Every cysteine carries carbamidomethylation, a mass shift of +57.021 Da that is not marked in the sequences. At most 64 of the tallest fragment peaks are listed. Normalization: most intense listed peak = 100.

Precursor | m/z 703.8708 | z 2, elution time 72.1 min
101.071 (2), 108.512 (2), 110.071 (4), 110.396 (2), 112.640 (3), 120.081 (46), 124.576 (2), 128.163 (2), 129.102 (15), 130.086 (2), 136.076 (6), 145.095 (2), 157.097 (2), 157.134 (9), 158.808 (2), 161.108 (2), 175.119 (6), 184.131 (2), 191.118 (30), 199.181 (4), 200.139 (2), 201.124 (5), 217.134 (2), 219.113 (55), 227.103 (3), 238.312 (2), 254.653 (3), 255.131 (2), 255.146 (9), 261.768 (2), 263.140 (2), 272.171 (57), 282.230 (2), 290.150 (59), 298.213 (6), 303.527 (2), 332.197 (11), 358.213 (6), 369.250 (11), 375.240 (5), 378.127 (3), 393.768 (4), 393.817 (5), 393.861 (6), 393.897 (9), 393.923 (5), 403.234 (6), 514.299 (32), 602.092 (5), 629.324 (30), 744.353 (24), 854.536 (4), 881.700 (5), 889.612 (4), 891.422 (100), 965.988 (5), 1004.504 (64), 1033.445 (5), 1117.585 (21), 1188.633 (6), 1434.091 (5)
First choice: AFALLFDDIEPR
Probability correct: 99%
Other contenders: none in contention
Elemental formula: C66H99N15O19
Calculated monoisotopic mass: 1405.7242 Da
Bond coverage: 9 of 11
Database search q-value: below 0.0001
Source protein: protein O-GlcNAcase (G4LUF3)
Location: 122-133
Order not shown by the fragments: A1-F2, I9-E10
Matched peaks: Imm-F 120.081, y1 175.119, a2 191.118, b2 219.113, int EP 227.103, y2-NH3 255.146, y2 272.171, b3 290.150, int ALL 298.213, int FAL 332.197, a4 375.240, int FDD 378.127, b4 403.234, y4 514.299, y5 629.324, y6 744.353, y7 891.422, y8 1004.504, y9 1117.585, y10 1188.633

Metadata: The analysed material came from Schistosoma mansoni. Conditions of this sample: material: esophageal fragment; time: adult, 45 days after mouse infection. The enzyme used for digestion was trypsin.